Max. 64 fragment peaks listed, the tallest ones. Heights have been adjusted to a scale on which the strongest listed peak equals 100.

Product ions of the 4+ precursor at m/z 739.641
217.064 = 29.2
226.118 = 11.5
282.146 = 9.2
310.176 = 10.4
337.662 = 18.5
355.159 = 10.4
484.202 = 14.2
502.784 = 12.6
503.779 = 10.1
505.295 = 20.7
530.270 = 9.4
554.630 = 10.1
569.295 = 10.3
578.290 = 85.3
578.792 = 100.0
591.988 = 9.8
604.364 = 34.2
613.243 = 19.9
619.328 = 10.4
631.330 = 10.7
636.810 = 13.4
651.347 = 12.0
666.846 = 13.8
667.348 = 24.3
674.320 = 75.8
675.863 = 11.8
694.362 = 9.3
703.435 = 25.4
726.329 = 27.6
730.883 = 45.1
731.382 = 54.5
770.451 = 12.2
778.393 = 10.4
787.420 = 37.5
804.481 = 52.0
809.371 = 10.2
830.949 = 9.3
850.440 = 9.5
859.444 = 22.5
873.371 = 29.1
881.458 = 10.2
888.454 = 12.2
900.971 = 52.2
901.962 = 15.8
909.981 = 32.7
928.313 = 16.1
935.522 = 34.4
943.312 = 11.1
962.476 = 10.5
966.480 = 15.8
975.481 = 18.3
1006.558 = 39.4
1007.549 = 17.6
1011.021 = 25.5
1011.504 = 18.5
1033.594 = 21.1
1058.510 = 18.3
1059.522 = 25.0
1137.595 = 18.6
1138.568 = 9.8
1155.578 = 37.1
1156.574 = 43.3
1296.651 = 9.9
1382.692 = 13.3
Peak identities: y4 at 505.30; y5 at 604.36; y6 at 703.44; y7 at 804.48; y8 at 935.52; y9 at 1006.56; y9²⁺ at 503.78; y10 at 1137.60; y10²⁺ at 569.30; y13 at 1382.69; b7 at 770.45; b9²⁺ at 502.78; b12²⁺ at 631.33; b13²⁺ at 666.85; b14²⁺ at 730.88; b15²⁺ at 787.42; b16²⁺ at 830.95; b17²⁺ at 859.44; b18²⁺ at 909.98; b19²⁺ at 975.48; b20²⁺ at 1011.02; b17-H2O²⁺ at 850.44; b18-H2O²⁺ at 900.97; b19-H2O²⁺ at 966.48; b14²⁺ M+1 at 731.38
Top candidate: SVQVSRLPHAGEAQLSGTMAMTVVTKEK (99%)
Elemental formula: C125H215N37O41S2 | Calculated monoisotopic mass: 2954.5318 Da | Share of listed intensity explained: 43% | Cleavages seen: 15 of 27 | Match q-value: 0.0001 | Protein match: Phosphofurin acidic cluster sorting protein 1 (Pacs1, Q8K212) | Position in protein: 853-880 | Protein's organism: Mus musculus | Measured neutral mass: 2954.535 Da | Order taken from the database: S1-L7, P8-H9, A10-E12, T25-K28

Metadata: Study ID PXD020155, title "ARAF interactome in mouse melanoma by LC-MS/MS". This sample is of Mus musculus origin. Recorded for this sample: strain: NRAS-mutated mouse melanoma cells; material: cultured melanoma cells; medium: HAM F-12 with 10% fetal bovine serum; extract: anti-ARAF immunoprecipitation, on-bead tryptic digest. The digesting enzyme was trypsin. Mass spectrometer Q Exactive HF-X, fragmentation HCD.